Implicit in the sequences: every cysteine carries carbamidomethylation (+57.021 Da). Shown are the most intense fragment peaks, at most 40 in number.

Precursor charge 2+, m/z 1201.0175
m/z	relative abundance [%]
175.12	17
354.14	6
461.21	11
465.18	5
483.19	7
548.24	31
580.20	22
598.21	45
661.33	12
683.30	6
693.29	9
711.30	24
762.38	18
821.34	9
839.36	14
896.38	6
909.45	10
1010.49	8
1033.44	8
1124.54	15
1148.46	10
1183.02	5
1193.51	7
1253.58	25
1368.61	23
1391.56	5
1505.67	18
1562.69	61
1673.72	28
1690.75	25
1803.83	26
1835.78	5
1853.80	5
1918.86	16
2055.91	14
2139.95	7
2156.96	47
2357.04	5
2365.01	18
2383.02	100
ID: EDTHDIQGHDENTFTISGGGDR (prob. 0.99)
PTMs: none; Precursor mass error: -0.4 ppm; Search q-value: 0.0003; Residues the ladder does not order: E1-D2, G18-D21
Annotated peaks: 175.12 [y1] | 354.14 [internal DTH] | 461.21 [y5] | 465.18 [b4-H2O] | 483.19 [b4] | 548.24 [y6] | 580.20 [b5-H2O] | 598.21 [b5] | 661.33 [y7] | 683.30 [a6] | 693.29 [b6-H2O] | 711.30 [b6] | 762.38 [y8] | 821.34 [b7-H2O] | 839.36 [b7] | 896.38 [b8] | 909.45 [y9] | 1010.49 [y10] | 1033.44 [b9] | 1124.54 [y11] | 1148.46 [b10] | 1253.58 [y12] | 1368.61 [y13] | 1391.56 [b12] | 1505.67 [y14] | 1562.69 [y15] | 1673.72 [y16-NH3] | 1690.75 [y16] | 1803.83 [y17] | 1835.78 [b16-H2O] | 1853.80 [b16] | 1918.86 [y18] | 2055.91 [y19] | 2139.95 [y20-NH3] | 2156.96 [y20]

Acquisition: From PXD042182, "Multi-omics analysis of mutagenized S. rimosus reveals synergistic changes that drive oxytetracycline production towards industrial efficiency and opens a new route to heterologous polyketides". This sample is of Streptomyces rimosus subsp. rimosus origin. Experimental condition: material: cells. The peptides come from proteins digested with trypsin. Spectra were acquired on Q Exactive HF. Note that fragments of known charge are reported as if singly charged.